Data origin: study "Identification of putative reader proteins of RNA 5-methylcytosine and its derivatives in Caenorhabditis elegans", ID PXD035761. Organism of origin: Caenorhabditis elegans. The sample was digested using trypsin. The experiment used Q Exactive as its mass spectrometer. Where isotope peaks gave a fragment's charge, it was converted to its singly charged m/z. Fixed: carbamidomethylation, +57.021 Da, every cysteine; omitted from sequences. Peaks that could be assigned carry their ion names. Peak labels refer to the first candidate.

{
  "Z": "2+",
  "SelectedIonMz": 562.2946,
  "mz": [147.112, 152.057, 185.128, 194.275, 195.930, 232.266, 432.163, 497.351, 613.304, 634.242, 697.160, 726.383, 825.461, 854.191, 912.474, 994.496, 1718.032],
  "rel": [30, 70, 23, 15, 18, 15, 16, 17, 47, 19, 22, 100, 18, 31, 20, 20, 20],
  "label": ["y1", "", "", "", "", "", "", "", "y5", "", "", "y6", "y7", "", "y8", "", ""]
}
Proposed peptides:
- NPSVLSTFMK [0.99]
Modified residues: none; Elemental formula: C50H82N12O15S; Calculated monoisotopic mass: 1122.5743 Da; Mass error: +0.3 ppm; Share of listed intensity explained: 43%; Backbone bonds with an ion: 5 of 9; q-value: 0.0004; Protein: Mediator of RNA polymerase II transcription subunit 12 (dpy-22, Q20497); Protein positions: 256-265